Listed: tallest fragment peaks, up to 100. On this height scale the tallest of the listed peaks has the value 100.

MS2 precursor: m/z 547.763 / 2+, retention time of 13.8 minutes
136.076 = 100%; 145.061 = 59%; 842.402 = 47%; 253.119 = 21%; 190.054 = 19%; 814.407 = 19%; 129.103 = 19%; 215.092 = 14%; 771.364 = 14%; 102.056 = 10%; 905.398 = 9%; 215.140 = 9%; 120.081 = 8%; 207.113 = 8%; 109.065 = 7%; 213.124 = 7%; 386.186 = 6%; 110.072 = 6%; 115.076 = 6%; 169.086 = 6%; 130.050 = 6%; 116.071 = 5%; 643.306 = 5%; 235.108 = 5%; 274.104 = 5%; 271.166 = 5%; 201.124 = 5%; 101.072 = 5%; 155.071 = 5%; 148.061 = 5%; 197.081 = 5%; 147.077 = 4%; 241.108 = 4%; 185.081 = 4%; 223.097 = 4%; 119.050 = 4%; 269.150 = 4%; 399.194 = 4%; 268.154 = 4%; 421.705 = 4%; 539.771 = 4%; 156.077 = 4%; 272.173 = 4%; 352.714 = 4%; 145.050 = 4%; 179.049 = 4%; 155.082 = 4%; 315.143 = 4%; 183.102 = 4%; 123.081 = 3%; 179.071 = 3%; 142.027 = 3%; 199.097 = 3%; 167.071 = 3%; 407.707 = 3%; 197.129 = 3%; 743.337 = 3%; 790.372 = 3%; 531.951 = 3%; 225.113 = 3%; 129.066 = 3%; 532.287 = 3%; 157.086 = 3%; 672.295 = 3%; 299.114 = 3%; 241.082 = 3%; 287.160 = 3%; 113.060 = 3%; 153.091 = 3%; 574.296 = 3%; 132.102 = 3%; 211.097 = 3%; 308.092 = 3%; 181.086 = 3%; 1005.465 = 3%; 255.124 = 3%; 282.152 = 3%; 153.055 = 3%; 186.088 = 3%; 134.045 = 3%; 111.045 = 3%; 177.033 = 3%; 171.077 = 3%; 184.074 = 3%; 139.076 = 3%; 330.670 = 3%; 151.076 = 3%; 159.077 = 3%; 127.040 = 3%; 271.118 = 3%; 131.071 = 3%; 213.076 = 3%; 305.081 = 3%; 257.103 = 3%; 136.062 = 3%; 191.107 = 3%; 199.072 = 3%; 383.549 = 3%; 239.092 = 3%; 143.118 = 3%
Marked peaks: 253.119 y_2 +YA; 643.306 b_5; 771.364 b_6 +Q; 386.186 b_6²⁺; 842.402 b_7 +A; 421.705 b_7²⁺; 1005.465 b_8 +Y; 235.108 y_2-H2O; 201.124 a_2; 814.407 a_7; 101.072 immonium Q; 102.056 immonium E; 136.076 immonium Y
Sequence: VEREEQAYA (0.90)
Mods: none
Elemental formula: C46H71N13O18
Intensity explained: 36%
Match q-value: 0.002
Protein: Secernin-2 (Scrn2, Q8VCA8)
Taxon: Mus musculus
Measured neutral mass: 1093.511 Da

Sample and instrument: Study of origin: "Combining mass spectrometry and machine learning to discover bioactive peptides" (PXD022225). This sample is of Mus musculus origin. Experimental condition: material: brain; strain: C57BL/KS; genotype: Lepr db/+; health: lean control; time: age 15 weeks. Was there a digestion step? No, the peptides were measured without protease treatment. Fragmentation: HCD.